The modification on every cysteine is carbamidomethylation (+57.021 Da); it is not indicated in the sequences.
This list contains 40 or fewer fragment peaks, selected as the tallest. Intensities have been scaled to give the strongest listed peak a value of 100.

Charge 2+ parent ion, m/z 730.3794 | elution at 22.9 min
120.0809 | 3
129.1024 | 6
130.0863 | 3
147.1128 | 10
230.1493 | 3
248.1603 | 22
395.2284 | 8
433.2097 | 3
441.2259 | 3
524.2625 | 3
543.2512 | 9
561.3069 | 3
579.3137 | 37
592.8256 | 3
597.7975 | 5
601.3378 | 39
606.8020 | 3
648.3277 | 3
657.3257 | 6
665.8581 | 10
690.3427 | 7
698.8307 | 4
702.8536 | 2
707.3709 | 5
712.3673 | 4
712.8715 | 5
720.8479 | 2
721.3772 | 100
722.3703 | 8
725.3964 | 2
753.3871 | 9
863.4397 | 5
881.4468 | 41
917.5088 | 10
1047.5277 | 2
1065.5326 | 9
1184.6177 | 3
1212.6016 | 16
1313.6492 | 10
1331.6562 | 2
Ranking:
1) EEQRPIQPSFTK [99%]
Formula: C64H102N18O21
Monoisotopic mass: 1458.7467 Da
Intensity explained: 93%
Backbone bonds with an ion: 8 of 11
Precursor neutral mass: 1458.744 Da
Ions assigned: 120.0809 (immonium F); 129.1024 (y1-H2O); 130.0863 (y1-NH3); 147.1128 (y1); 230.1493 (y2-H2O); 248.1603 (y2); 395.2284 (y3); 433.2097 (PSFT internal); 441.2259 (b7 2+); 524.2625 (b9-H2O 2+); 543.2512 (b4); 561.3069 (y5-H2O); 579.3137 (y5); 592.8256 (y10-NH3 2+); 597.7975 (b10-H2O 2+); 601.3378 (y10 2+); 606.8020 (b10 2+); 648.3277 (b11-H2O 2+); 657.3257 (b11 2+); 665.8581 (y11 2+); 690.3427 (y6-NH3); 707.3709 (y6); 721.3772 (prec-H2O 2+); 725.3964 (a6); 753.3871 (b6); 863.4397 (b7-H2O); 881.4468 (b7); 917.5088 (y8); 1047.5277 (b9-H2O); 1065.5326 (b9); 1212.6016 (b10); 1313.6492 (b11)

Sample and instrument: Recorded for this sample: run type: standard. MS2 fragmentation method: HCD. These are synthetic peptides, not a digest.